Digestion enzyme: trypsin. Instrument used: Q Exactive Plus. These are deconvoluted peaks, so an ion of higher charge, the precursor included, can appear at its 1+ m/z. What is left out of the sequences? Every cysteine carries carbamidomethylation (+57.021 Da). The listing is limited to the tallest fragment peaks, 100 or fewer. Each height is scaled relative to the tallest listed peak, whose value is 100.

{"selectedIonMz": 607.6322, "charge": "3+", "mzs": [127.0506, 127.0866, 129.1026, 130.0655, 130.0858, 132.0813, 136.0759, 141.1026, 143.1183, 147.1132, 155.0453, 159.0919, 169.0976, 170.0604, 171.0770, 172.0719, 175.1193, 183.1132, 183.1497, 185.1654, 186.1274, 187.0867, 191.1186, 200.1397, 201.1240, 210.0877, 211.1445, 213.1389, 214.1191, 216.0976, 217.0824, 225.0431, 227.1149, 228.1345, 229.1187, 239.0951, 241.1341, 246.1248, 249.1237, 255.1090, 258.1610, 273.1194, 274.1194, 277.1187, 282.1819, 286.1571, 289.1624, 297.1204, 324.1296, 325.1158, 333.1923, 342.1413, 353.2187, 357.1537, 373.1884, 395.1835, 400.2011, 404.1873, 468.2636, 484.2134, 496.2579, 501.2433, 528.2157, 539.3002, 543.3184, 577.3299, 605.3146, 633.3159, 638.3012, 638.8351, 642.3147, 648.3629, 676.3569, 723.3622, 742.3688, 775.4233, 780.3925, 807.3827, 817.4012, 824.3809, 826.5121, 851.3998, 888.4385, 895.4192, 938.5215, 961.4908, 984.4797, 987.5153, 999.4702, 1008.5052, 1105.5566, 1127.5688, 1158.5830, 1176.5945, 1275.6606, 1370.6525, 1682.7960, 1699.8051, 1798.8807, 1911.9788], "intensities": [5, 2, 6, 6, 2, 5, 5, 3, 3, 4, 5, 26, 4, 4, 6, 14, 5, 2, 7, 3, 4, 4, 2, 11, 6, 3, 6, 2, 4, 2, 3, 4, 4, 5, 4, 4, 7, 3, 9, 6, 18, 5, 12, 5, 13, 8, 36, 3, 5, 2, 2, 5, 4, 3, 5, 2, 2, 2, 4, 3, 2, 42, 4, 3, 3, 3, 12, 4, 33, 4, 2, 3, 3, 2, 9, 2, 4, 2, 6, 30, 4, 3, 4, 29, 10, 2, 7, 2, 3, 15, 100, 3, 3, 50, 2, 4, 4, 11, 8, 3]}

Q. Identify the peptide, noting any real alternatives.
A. GNTSWVAPLAWHPDNR
Assignment confidence: confident

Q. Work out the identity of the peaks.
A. 141.1026 int AP-CO, 155.0453 b2-NH3, 159.0919 W immonium, 169.0976 int AP, 172.0719 b2, 175.1193 y1, 183.1497 int PL-CO, 211.1445 int PL, 216.0976 int NT, 246.1248 int SW-CO, 255.1090 b3-H2O, 258.1610 int WV-CO, 273.1194 b3, 274.1194 int SW, 282.1819 int APL, 286.1571 int WV, 289.1624 y2, 342.1413 b4-H2O, 353.2187 int APLA, 373.1884 int SWV, 395.1835 int AWH, 404.1873 y3, 468.2636 int PLAW, 484.2134 y4-NH3, 501.2433 y4, 528.2157 b5-H2O, 605.3146 int PLAWH, 638.3012 y5, 824.3809 y6, 895.4192 y7, 1008.5052 y8, 1105.5566 y9, 1158.5830 y10-H2O, 1176.5945 y10, 1275.6606 y11